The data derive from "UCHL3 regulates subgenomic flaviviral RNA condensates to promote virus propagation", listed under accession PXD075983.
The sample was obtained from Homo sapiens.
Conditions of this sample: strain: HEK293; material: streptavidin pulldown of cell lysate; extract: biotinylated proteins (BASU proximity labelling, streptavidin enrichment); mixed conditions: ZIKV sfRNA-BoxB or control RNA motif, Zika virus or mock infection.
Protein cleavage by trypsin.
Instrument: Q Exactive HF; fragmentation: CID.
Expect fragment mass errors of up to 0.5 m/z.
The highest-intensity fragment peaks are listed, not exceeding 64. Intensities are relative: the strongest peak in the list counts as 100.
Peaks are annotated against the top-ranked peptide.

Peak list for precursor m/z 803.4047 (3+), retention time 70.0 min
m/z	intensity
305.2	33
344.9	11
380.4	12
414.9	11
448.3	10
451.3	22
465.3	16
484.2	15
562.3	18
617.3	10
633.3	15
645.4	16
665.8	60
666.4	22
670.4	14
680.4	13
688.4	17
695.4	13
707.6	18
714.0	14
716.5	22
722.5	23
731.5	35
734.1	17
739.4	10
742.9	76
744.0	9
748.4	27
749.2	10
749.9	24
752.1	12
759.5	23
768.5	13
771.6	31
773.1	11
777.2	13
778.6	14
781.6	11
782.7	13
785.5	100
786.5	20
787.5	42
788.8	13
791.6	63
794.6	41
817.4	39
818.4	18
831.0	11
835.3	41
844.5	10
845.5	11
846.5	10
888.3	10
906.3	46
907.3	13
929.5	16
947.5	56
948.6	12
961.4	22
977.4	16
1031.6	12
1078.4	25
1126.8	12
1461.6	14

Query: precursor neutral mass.
Computed: 2407.192 Da. Method: (m/z − 1.00728) × 3.

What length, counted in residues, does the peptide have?
The peptide is 22 residues long.

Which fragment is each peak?
448.3 -> y4, 562.3 -> y5 +N, 633.3 -> y6 +A, 748.4 -> y7 +D, 835.3 -> y8 +S, 906.3 -> y9 +A, 977.4 -> y10 +A, 1078.4 -> y11 +T, 1461.6 -> y15, 731.5 -> y15^2, 617.3 -> b3 +(+304.21)-IQA, 688.4 -> b4 +A, 759.5 -> b5 +A, 947.5 -> b7 +ST, 665.8 -> b11^2, 716.5 -> b12^2 +T, 752.1 -> b13^2 +A, 787.5 -> b14^2 +A, 831.0 -> b15^2 +S, 1031.6 -> b19^2, 670.4 -> b4-18, 929.5 -> b7-18, 707.6 -> b12-18^2, 742.9 -> b13-18^2, 778.6 -> b14-18^2, 888.3 -> y9-18 or b16^2, 749.2 -> y7+i, 907.3 -> y9+i, 948.6 -> b7+i

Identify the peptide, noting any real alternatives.
(+304.21)-IQAAASTPTNATAASDANTGDR - very high

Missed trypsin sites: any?
No missed cleavages.

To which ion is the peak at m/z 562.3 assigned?
m/z 562.3 represents y5, namely the last 5 residues (NTGDR), charge 1+.